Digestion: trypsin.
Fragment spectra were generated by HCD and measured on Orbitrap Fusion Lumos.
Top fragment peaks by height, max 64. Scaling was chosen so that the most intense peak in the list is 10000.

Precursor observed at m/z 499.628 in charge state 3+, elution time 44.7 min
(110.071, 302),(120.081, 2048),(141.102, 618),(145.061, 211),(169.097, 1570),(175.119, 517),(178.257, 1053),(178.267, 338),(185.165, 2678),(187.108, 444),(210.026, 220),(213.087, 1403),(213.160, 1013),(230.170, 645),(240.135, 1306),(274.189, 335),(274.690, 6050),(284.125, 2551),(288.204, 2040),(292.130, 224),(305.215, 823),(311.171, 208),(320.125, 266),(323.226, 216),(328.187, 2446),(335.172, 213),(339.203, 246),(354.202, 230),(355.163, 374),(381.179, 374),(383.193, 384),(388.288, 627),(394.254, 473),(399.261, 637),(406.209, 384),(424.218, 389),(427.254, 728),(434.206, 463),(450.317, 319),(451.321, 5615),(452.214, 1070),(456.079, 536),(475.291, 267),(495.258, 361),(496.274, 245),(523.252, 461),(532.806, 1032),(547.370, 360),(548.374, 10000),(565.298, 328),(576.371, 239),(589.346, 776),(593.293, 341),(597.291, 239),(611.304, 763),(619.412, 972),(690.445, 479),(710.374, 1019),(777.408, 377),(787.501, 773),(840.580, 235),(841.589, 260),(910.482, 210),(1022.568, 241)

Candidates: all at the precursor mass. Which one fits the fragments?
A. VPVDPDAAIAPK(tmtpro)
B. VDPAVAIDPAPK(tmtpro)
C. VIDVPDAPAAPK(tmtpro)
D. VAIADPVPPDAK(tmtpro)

Answer: C

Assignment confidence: 0.99
Fragment annotation: {"548.374": "y2", "274.690": "y2++", "451.321": "y1", "185.165": "a2", "284.125": "PDA internal", "328.187": "b3", "169.097": "AP internal", "213.087": "PD internal", "240.135": "APA internal", "452.214": "PDAPA internal", "710.374": "b7", "213.160": "b2", "619.412": "y3", "305.215": "tag ion", "787.501": "y5", "427.254": "b4", "399.261": "a4", "141.102": "AP-CO internal", "690.445": "y4", "394.254": "y5++", "523.252": "PDAPAA internal", "383.193": "VPDA internal", "355.163": "DAPA internal", "381.179": "PDAP internal", "311.171": "APAA internal"}